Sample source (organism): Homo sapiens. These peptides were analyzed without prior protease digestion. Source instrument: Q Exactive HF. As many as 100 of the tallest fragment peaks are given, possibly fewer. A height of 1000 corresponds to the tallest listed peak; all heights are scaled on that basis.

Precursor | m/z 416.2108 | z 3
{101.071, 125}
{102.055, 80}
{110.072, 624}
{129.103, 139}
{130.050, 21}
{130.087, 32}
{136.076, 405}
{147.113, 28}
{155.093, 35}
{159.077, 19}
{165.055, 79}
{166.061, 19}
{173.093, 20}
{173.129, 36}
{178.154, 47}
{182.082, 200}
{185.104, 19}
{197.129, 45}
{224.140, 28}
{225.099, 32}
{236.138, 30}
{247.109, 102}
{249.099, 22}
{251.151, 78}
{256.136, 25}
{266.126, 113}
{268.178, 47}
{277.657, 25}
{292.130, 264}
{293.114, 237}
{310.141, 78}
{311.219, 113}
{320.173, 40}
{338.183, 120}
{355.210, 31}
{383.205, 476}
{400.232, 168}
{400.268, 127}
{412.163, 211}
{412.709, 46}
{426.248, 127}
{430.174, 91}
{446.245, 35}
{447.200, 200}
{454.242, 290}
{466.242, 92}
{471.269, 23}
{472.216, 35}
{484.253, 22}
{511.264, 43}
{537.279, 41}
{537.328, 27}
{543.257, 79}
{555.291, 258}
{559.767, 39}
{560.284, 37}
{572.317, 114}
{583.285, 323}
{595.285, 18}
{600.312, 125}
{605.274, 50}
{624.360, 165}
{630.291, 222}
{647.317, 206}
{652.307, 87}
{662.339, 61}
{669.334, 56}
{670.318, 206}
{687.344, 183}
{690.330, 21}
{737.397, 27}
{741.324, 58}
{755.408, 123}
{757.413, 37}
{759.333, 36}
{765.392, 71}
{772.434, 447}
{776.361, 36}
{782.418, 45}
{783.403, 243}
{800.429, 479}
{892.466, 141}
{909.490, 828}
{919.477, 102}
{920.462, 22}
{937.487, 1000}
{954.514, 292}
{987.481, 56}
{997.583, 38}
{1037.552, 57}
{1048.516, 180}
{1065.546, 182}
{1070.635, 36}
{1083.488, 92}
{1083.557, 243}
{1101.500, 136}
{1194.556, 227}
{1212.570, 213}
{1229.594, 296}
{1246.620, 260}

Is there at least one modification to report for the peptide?
Negative.

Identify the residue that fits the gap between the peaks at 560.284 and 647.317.
Difference 87.033, in line with serine (S) (residue mass 87.032).

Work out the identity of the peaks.
182.082 = y1+, 310.141 = y2+, 447.200 = y3+, 560.284 = y4+, 647.317 = y5+, 776.361 = y6+, 559.767 = y9++, 400.232 = b3+, 471.269 = b4+, 236.138 = b4++, 600.312 = b5+, 687.344 = b6+, 800.429 = b7+, 937.487 = b8+, 1065.546 = b9+, 292.130 = y2-H2O+, 293.114 = y2-NH3+, 430.174 = y3-NH3+, 543.257 = y4-NH3+, 630.291 = y5-NH3+, 759.333 = y6-NH3+, 1101.500 = y9-NH3+, 268.178 = b2-NH3+, 383.205 = b3-NH3+, 454.242 = b4-NH3+, 583.285 = b5-NH3+, 669.334 = b6-H2O+, 670.318 = b6-NH3+, 782.418 = b7-H2O+, 783.403 = b7-NH3+, 919.477 = b8-H2O+, 920.462 = b8-NH3+, 1048.516 = b9-NH3+, 572.317 = a5+, 772.434 = a7+, 909.490 = a8+, 1037.552 = a9+, 1246.620 = precursor+, 251.151 = int IH, 266.126 = int HQ, 320.173 = int SIH-H2O, 338.183 = int SIH, 466.242 = int SIHQ, 472.216 = int RDAE, 101.071 = imm. Q, 102.055 = imm. E, 110.072 = imm. H, 136.076 = imm. Y

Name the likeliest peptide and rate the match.
KRDAESIHQY 0.99

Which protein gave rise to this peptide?
Puromycin-sensitive aminopeptidase (NPEPPS, P55786), residues 899 to 908.

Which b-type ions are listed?
b3, b4, b5, b6, b7, b8 and b9.

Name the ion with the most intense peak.
The identity of the m/z 937.487 peak is b8+: the first 8 residues (KRDAESIH), charge 1+.